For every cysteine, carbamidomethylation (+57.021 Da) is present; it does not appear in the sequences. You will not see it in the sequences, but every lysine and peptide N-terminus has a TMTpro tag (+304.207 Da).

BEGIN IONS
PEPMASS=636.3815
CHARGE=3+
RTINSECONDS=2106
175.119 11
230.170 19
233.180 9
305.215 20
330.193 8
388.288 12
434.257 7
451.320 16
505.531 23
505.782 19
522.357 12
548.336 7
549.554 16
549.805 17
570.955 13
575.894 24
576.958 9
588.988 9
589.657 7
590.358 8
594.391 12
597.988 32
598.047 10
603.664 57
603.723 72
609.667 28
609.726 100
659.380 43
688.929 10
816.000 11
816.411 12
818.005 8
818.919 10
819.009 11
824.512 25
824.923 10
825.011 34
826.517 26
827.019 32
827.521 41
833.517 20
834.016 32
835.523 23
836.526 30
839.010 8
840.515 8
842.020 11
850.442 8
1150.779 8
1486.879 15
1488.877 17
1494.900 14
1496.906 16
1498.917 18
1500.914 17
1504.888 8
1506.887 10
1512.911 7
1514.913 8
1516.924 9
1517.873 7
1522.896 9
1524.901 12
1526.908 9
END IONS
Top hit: ERS(+79.97)PVKAK
Estimated confidence: 0.99
Alternatives: none
PTMs: phosphorylation on S3 | Elemental formula: C63[13C]21H147N16[15N]6O24P | Error: +0.2 ppm | From protein: RNA-binding protein 15 (RBM15, Q96T37) | Residues: 49-56 | Protein's organism: Homo sapiens
Annotated peaks: 603.723 prec-H3PO4+++; 659.380 b3-H3PO4; 575.894 y5++; 305.215 intact tag; 451.320 y1; 522.357 y2; 590.358 b2; 330.193 b3-H3PO4++; 1150.779 y5; 434.257 b1

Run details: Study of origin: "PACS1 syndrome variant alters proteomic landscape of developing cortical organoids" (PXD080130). Sample source (organism): Homo sapiens. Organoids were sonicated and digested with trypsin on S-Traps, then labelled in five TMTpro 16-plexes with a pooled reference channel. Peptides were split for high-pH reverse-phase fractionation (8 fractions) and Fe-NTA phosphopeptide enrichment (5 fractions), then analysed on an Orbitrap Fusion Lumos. The sample: material: cortical organoids. For digestion, trypsin was used. Fragmentation by HCD; spectra measured on Orbitrap Fusion Lumos.